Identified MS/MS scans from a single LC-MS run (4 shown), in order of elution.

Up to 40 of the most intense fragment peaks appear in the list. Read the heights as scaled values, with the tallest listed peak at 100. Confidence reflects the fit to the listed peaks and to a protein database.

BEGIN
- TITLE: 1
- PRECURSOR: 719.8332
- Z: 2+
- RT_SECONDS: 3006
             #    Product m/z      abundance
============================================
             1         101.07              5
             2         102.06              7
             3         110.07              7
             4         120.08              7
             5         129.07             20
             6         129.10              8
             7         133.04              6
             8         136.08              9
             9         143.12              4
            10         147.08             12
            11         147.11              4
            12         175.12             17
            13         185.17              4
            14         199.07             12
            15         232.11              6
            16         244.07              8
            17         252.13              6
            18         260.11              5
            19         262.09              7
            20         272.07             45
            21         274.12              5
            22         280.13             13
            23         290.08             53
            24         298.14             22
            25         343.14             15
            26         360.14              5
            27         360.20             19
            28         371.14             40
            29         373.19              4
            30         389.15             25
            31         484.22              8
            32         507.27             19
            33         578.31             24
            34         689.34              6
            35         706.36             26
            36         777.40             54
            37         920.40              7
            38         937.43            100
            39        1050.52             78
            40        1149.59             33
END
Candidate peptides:
1) EC(+57.02)VLC(+57.02)AQAFGQR - 0.99
PTMs: carbamidomethylation on C2 and carbamidomethylation on C5; Matched intensity: 81%; Order taken from the database: E1-C2, G10-Q11
Identified fragments:
- imm Q, 101.07
- a1, 102.06
- imm F, 120.08
- imm C(cam), 133.04
- y1, 175.12
- internal-C(+57.02)V-CO, 232.11
- internal-C(+57.02)V, 260.11
- a2, 262.09
- b2-H2O, 272.07
- internal-LC(+57.02), 274.12
- b2, 290.08
- internal-C(+57.02)AQ, 360.14
- y3, 360.20
- b3-H2O, 371.14
- internal-C(+57.02)VL, 373.19
- b3, 389.15
- b4-H2O, 484.22
- y4, 507.27
- y5, 578.31
- y6-NH3, 689.34
- y6, 706.36
- y7, 777.40
- y8-NH3, 920.40
- y8, 937.43
- y9, 1050.52
- y10, 1149.59

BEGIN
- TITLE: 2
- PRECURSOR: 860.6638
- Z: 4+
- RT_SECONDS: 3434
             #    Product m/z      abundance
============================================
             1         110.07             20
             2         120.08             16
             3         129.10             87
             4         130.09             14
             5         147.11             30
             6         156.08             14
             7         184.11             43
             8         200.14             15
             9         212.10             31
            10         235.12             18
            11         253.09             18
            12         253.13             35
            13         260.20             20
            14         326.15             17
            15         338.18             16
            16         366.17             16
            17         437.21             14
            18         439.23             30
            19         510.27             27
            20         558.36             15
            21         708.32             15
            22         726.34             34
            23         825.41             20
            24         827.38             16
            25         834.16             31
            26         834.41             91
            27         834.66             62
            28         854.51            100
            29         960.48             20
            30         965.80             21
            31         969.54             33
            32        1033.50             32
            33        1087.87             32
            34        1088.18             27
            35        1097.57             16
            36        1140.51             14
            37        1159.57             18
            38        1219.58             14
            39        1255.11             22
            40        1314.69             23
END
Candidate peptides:
1) (+42.01)-M(+15.99)GANIASEVADEKFC(+57.02)ETTIGC(+57.02)KDPAQGQLLK - 0.90
PTMs: acetylation on the N-terminus, oxidation on M1, carbamidomethylation on C15 and carbamidomethylation on C21; Matched intensity: 41%; Order taken from the database: M1-I5, A6-V9, D11-E12, F14-T17, T18-I19, G20-K22, P24-Q26, G27-L29
Identified fragments:
- imm F, 120.08
- y1-H2O, 129.10
- y1-NH3, 130.09
- y1, 147.11
- y2, 260.20
- y14+++, 510.27
- y5, 558.36
- y8, 854.51
- y26+++, 965.80
- y9, 969.54
- y18++, 1033.50
- y19++, 1097.57
- y21++, 1219.58
- y22++, 1255.11
- y12, 1314.69

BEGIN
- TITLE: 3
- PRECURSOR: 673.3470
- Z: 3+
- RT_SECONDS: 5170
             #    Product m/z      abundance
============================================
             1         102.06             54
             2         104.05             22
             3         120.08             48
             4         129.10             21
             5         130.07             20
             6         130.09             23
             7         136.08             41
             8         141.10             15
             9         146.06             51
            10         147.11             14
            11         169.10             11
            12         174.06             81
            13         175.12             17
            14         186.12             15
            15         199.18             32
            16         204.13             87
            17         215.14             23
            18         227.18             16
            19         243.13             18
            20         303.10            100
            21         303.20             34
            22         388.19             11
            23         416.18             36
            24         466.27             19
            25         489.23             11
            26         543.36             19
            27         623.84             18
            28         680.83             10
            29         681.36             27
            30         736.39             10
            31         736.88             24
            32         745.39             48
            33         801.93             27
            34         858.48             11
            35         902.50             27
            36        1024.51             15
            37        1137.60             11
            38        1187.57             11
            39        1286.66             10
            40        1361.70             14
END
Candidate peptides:
1) (+42.01)-MELIQDTSRPPLEYVKG - 0.99
PTMs: acetylation on the N-terminus; Matched intensity: 77%; Order taken from the database: T7-R9, P10-E13, K16-G17
Identified fragments:
- imm E, 102.06
- imm M, 104.05
- imm Y, 136.08
- a1, 146.06
- b1, 174.06
- y2-H2O, 186.12
- internal-LI-CO, 199.18
- y2, 204.13
- internal-EL-CO, 215.14
- internal-LI, 227.18
- internal-EL, 243.13
- b2, 303.10
- y3, 303.20
- a3, 388.19
- b3, 416.18
- y4, 466.27
- y11++, 623.84
- y12++, 681.36
- y13-H2O++, 736.39
- y13-NH3++, 736.88
- y13++, 745.39
- y14++, 801.93
- y15++, 858.48
- y8, 902.50
- y12, 1361.70

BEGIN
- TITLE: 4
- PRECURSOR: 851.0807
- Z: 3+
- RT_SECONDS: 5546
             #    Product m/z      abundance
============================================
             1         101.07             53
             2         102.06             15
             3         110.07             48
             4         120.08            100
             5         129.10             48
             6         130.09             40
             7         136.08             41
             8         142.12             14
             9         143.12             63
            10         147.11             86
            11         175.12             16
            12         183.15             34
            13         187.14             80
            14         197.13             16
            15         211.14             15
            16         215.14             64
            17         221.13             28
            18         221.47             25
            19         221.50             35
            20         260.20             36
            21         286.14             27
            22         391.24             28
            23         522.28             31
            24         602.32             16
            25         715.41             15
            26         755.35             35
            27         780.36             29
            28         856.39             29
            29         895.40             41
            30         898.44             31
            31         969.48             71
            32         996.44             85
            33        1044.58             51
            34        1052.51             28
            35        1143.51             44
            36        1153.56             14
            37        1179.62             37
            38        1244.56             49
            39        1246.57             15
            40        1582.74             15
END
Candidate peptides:
1) ITNN(+0.98)GIHFAPLQTFTDEEMMIK - 0.85
2) ITN(+0.98)NGIHFAPLQTFTDEEMMIK - 0.15
PTMs: deamidation on N4; Matched intensity: 73%; Order taken from the database: I1-T2, N3-F8, P10-L11
Identified fragments, taking the likeliest candidate:
- imm Q, 101.07
- imm E, 102.06
- imm H, 110.07
- imm F, 120.08
- y1-H2O, 129.10
- y1-NH3, 130.09
- y1, 147.11
- internal-PL-CO, 183.15
- a2, 187.14
- b2-H2O, 197.13
- internal-PL, 211.14
- b2, 215.14
- y2, 260.20
- internal-N(+0.98)GI, 286.14
- y3, 391.24
- y4, 522.28
- y6, 780.36
- y7, 895.40
- b8, 898.44
- b9, 969.48
- y8, 996.44
- y9, 1143.51
- b11, 1179.62
- y10, 1244.56
- y13, 1582.74

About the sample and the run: The specimen is from Homo sapiens. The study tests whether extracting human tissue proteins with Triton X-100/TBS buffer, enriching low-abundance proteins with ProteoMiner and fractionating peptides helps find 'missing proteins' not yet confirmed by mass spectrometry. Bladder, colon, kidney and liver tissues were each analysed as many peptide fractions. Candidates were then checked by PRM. Experimental condition: material: liver tissue; method: LC-MS/MS, Q Exactive HF. Fragmentation mode: HCD.